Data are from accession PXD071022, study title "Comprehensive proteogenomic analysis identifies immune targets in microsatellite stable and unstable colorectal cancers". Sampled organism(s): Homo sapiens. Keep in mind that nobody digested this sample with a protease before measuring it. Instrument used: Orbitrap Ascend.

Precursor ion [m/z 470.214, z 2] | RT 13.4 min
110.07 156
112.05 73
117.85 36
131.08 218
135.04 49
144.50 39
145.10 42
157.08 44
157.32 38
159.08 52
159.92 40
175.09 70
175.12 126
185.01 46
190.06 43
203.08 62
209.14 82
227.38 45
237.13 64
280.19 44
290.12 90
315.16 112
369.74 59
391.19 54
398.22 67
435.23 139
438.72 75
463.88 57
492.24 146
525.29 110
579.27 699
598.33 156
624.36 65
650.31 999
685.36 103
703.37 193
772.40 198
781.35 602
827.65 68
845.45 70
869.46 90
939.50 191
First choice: SAMASTSER [firm, 99%]
Mods: none; Formula: C35H62N12O16S; Monoisotopic mass: 938.4127 Da; Intensity explained: 55%; Cleavages seen: 6 of 8; Protein match: Probable E3 ubiquitin-protein ligase HERC1 (HERC1, Q15751); Protein's organism: Homo sapiens; Observed mass: 938.413 Da
Interpreted peaks:
ion	m/z
y1	175.12
y3	391.19
y4	492.24
y5	579.27
y6	650.31
y7	781.35
b2	159.08
b3	290.12
a2	131.08
internal AM-CO	175.09
internal AM	203.08